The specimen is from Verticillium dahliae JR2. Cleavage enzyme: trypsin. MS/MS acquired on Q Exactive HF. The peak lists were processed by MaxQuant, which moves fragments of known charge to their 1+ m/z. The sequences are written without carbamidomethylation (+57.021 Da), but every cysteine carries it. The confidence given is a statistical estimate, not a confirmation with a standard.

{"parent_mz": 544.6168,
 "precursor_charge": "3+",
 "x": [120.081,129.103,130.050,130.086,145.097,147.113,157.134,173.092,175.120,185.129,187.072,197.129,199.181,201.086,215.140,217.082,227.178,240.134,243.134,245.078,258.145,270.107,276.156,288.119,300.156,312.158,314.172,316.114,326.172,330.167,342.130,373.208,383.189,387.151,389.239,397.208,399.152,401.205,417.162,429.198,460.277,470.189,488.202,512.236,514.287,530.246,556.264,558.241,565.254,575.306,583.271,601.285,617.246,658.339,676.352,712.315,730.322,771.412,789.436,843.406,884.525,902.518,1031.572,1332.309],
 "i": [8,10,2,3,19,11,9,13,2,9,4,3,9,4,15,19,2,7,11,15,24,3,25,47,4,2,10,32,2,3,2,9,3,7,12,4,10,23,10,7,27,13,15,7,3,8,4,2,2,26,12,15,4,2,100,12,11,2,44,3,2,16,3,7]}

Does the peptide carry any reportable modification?
No, there is none to report.

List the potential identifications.
1) TADEALELITDAIEK 99%

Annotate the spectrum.
147.113 y1 | 276.156 y2 | 389.239 y3 | 460.277 y4 | 575.306 y5 | 676.352 y6 | 789.436 y7 | 902.518 y8 | 1031.572 y9 | 173.092 b2 | 288.119 b3 | 417.162 b4 | 488.202 b5 | 601.285 b6 | 730.322 b7 | 843.406 b8 | 129.103 y1-H2O | 130.086 y1-NH3 | 258.145 y2-H2O | 658.339 y6-H2O | 330.167 y6-NH3^2+ | 270.107 b3-H2O | 399.152 b4-H2O | 470.189 b5-H2O | 583.271 b6-H2O | 712.315 b7-H2O | 145.097 a2 | 157.134 internal AL-CO | 185.129 internal AL | 187.072 internal AD | 197.129 internal IT-H2O | 199.181 internal LI-CO | 201.086 internal EA | 215.140 internal IT | 217.082 internal TD | 227.178 internal LI | 243.134 internal LE | 245.078 internal DE | 300.156 internal DAI | 314.172 internal EAL | 316.114 internal ADE | 387.151 internal ADEA | 401.205 internal ITDA | 429.198 internal DEAL

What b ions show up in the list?
b2, b3, b4, b5, b6, b7 and b8.

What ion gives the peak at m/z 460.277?
m/z 460.277 is labelled y4, which refers to the last 4 residues (AIEK), charge 1+.

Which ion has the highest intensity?
m/z 676.352 = y6; the last 6 residues (TDAIEK), charge 1+.

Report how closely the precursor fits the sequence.
Theoretical m/z 544.6173; mass error -1.0 ppm.